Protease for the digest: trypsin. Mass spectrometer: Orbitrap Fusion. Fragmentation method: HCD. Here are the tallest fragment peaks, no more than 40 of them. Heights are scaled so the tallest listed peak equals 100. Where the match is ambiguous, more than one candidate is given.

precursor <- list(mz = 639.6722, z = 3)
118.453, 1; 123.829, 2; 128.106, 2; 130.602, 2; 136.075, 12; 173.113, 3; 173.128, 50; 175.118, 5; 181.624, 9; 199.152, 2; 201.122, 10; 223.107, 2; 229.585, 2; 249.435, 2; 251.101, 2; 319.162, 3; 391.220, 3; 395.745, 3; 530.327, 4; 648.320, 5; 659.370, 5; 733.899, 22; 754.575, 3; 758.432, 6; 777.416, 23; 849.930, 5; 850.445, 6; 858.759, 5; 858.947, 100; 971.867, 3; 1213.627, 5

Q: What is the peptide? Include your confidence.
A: SIYSPRPTEQVEELLR
Posterior probability: 99%

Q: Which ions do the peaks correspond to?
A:
| m/z | ion |
|---|---|
| 136.075 | imm Y |
| 173.128 | a(2) |
| 175.118 | y(1) |
| 201.122 | b(2) |
| 223.107 | YS-CO internal |
| 251.101 | YS internal |
| 530.327 | y(4) |
| 659.370 | y(5) |
| 733.899 | y(12)^2 |
| 758.432 | y(6) |
| 777.416 | y(13)^2 |
| 858.947 | y(14)^2 |
| 1213.627 | y(10) |

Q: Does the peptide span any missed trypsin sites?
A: Zero missed sites.

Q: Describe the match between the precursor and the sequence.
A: Taking 639.6741 as the calculated m/z, the error equals -2.9 ppm.

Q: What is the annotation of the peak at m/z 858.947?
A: The peak at m/z 858.947 comes from y(14)^2, that is, the last 14 residues (YSPRPTEQVEELLR), charge 2+.

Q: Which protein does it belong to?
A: Ribonuclease II, chloroplastic/mitochondrial (RNR1, Q6NQJ6), residues 252 to 267 (not unique: other genes encoding it, 2).